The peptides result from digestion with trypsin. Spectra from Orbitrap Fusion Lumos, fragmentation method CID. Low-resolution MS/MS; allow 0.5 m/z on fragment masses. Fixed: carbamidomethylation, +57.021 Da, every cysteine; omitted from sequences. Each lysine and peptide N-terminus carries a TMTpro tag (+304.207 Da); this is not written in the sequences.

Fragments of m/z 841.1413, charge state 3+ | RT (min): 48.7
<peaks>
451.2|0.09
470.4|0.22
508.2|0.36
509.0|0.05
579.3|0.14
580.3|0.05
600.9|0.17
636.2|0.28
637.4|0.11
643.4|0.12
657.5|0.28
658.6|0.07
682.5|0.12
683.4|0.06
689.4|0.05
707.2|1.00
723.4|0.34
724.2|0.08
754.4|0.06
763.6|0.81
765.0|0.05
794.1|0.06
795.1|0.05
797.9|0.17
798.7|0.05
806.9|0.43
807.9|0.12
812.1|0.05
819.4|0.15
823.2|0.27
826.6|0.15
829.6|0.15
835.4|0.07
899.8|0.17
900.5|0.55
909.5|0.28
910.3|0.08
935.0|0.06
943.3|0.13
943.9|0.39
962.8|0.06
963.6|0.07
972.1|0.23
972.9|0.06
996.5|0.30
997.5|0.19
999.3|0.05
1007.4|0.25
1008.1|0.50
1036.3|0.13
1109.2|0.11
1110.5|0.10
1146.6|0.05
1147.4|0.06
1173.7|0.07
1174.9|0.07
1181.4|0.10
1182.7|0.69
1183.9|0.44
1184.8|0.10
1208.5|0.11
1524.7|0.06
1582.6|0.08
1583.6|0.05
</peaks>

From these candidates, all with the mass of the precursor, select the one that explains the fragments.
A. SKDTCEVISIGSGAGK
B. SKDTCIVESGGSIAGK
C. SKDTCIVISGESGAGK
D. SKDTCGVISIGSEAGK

C = SKDTCIVISGESGAGK.

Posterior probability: 0.99
Labelled peaks:
mz,ion
707.2,b7++
763.6,b8++
806.9,b9++
943.9,b12++
508.2,y2
723.4,y5
996.5,y8
636.2,y4
909.5,y7
657.5,b6++
1007.4,b14++
972.1,b13++
470.4,b3++
997.5,y8 iso1
797.9,b9-H2O++
600.9,b5++
899.8,b11++
826.6,b10-H2O++
579.3,y3
1036.3,b15++
1208.5,y10
637.4,y4 iso1
451.2,y1
910.3,y7 iso1
724.2,y5 iso1
754.4,b8-H2O++
580.3,y3 iso1